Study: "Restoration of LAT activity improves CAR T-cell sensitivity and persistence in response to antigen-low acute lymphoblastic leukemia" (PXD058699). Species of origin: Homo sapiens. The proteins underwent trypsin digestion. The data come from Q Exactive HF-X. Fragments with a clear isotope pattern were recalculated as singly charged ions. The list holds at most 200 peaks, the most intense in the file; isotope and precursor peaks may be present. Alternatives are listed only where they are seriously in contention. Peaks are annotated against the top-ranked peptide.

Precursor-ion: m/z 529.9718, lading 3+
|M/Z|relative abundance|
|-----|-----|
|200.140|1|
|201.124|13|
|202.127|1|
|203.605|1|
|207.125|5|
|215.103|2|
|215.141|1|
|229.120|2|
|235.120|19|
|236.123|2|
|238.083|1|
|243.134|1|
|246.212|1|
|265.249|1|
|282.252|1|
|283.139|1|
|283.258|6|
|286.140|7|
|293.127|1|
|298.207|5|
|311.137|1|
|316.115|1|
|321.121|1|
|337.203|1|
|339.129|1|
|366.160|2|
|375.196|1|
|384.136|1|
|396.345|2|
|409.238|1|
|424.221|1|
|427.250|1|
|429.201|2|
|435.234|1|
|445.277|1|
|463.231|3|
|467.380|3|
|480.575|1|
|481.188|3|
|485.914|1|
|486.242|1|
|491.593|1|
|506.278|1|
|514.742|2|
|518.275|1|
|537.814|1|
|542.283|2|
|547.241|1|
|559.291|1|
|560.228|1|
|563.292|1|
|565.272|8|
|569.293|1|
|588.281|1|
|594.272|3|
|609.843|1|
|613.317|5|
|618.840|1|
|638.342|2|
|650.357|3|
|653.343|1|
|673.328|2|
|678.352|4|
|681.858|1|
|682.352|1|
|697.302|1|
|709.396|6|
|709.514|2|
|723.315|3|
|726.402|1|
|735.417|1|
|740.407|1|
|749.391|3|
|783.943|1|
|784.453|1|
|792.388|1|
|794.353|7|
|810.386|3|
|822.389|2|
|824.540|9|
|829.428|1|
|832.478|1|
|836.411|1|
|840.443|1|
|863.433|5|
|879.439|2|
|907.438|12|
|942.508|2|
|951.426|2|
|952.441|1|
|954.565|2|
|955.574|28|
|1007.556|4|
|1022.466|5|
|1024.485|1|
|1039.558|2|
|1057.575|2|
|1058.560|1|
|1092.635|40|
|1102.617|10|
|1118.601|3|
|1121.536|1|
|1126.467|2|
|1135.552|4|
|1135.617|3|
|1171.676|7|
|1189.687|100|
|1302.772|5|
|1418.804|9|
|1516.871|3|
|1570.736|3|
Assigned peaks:
* 283.258 = y2 +K[+4.0251]K[+4.0251]
* 396.345 = y3 +L
* 467.380 = y4 +A
* 709.514 = y6 +IE
* 824.540 = y7 +D
* 955.574 = y8 +M
* 1092.635 = y9 +H
* 1189.687 = y10 +P
* 1302.772 = y11 +I
* 709.396 = y12^2+ +D
* 1516.871 = y13 +V
* 286.140 = b3 +AVD
* 1121.536 = b10
* 265.249 = y2-H2O
* 537.814 = y9-H2O^2+
* 1171.676 = y10-H2O
* 201.124 = internal DI-CO
* 207.125 = internal PH-CO
* 215.103 = internal VD
* 215.141 = internal IE-CO
* 229.120 = internal DI
* 235.120 = internal PH
* 243.134 = internal IE
* 246.212 = internal LK[+4.0251]
* 366.160 = internal PHM
* 384.136 = internal HMD
* 429.201 = internal DIEA
* 463.231 = internal DIPH
* 481.188 = internal PHMD
* 594.272 = internal PHMDI
* 723.315 = internal PHMDIE
* 202.127 = internal DI-CO isotope
* 236.123 = internal PH isotope
Proposed peptide: AVDIPHMDIEALK[+4.0251]K[+4.0251] - 99%
Modifications: a SILAC label on K13 and a SILAC label on K14; Elemental formula: C70H110[2H]8N18O21S; Error: -0.4 ppm; Matched intensity: 63%; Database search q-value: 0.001; Protein: Large ribosomal subunit protein uL1 (RPL10A, P62906); Position in protein: 79-92; Organism: Homo sapiens; Neutral mass: 1586.894 Da; Stretches of unproven order: I9-E10